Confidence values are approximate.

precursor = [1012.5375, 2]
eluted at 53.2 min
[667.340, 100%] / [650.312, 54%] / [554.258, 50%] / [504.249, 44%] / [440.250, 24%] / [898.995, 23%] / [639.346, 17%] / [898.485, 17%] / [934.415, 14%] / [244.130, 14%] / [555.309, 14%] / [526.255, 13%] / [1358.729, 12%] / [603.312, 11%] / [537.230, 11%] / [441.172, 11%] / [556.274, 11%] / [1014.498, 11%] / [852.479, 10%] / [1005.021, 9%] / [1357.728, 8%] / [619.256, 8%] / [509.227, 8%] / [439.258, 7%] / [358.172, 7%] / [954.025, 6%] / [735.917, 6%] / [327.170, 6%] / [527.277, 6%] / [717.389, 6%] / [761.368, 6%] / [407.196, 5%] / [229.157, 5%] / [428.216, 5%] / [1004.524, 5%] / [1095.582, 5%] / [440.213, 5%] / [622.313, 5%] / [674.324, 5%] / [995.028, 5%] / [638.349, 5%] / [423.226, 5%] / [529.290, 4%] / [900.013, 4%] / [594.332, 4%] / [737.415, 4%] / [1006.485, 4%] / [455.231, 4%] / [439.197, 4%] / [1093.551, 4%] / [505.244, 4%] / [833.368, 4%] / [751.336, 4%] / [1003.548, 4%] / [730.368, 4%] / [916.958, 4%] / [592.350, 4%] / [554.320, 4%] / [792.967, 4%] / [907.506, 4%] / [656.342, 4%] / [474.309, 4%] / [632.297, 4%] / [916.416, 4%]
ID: GGNPDILPEITSLDQSVLR
Confidence in the match: 90%
Mods: none
Molecular formula: C87H146N24O31
Error: +0.9 ppm
Share of listed intensity explained: 49%
Cleavages seen: 6 of 18
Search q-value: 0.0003
Neutral mass: 2023.060 Da
Order not fixed by the main ion series: G1-N3, P4-D5, P8-L13, D14-Q15, S16-R19
Assignments:
- PDIL internal, 439.258
- NPDI internal, 440.213
- b5+, 441.172
- y4+, 474.309
- b6-NH3+, 537.230
- b6+, 554.258
- a7+, 639.346
- b7-NH3+, 650.312
- b7+, 667.340
- y6+, 717.389
- y13++, 735.917
- y16++, 898.485
- y16++ iso1, 898.995
- prec-H2O++, 1003.548
- y12+, 1357.728
- y12+ iso1, 1358.729

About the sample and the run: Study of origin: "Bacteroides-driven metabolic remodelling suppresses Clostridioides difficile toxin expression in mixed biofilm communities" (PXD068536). The analysed material came from Phocaeicola dorei CL02T00C15. Sample details: strain: CL02T00C15; medium: SAB+ broth. The proteins had been digested by trypsin. Recorded on timsTOF Pro.